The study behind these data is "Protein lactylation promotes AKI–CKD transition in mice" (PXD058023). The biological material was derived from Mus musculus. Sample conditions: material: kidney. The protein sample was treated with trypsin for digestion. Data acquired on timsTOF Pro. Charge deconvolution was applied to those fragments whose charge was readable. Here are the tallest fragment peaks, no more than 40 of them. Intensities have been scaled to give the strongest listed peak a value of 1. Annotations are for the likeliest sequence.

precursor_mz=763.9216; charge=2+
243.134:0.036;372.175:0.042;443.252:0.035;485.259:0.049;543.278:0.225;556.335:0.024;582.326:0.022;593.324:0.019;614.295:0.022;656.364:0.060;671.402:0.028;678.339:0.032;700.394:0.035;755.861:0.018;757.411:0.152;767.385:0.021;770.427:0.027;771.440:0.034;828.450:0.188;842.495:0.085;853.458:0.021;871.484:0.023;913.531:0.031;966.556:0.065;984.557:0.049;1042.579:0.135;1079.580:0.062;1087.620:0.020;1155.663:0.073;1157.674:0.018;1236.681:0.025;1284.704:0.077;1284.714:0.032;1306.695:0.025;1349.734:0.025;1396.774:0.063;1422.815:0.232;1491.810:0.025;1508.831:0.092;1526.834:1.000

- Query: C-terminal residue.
  Lysine, symbol K.

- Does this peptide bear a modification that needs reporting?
  Affirmative: hydroxyisobutyrylation on K5.

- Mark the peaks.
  {"543.278": "y5", "656.364": "y6 +L", "757.411": "y7 +T", "828.450": "y8 +A", "1042.579": "y9 +K[hydroxyisobutyryl]", "1155.663": "y10 +L", "1284.704": "y11 +E", "243.134": "b2 +LE", "372.175": "b3 +E", "485.259": "b4 +L", "770.427": "b6 +K[hydroxyisobutyryl]A", "871.484": "b7 +T", "984.557": "b8 +L", "853.458": "b7-18", "966.556": "b8-18", "1526.834": "parent"}

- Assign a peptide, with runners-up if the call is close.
  * LEELK[hydroxyisobutyryl]ATLPSPDK	0.90